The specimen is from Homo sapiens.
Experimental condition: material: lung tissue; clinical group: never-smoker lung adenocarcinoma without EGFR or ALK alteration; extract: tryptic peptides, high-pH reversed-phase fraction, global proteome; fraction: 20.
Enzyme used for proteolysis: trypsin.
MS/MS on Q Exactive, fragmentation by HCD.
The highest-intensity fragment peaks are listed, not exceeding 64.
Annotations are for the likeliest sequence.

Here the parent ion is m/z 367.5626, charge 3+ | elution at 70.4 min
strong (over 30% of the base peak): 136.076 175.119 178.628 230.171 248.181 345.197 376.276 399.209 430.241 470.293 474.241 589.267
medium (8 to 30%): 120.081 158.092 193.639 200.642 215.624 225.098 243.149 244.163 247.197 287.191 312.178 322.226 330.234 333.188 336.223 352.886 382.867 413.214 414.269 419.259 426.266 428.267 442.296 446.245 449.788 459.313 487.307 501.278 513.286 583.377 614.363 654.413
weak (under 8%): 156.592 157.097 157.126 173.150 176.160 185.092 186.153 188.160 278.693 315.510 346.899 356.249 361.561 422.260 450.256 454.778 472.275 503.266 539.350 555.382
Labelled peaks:
158.09: y1-NH3
175.12: y1
193.64: b1++
215.62: y4++
230.17: cleaved tag
244.16: b2++
333.19: y3
336.22: b4++
361.56: precursor-H2O+++
413.21: y4-NH3
419.26: b6-H2O++
428.27: b6++
430.24: y4
454.78: b7-H2O++
470.29: b2-NH3
501.28: y5
583.38: b3-NH3
614.36: y6
654.41: b4-NH3
Putative peptide: [+229.1629]-RTLAPSAR
Chance of being right: 0.99
Chemical formula: C44[13C]4H86N15[15N]O13; Monoisotopic mass: 1099.6665 Da; Backbone bonds with an ion: 7 of 7; From protein: Lysine-specific demethylase 5C (KDM5C, P41229); Position in protein: 936-943; Taxon: Homo sapiens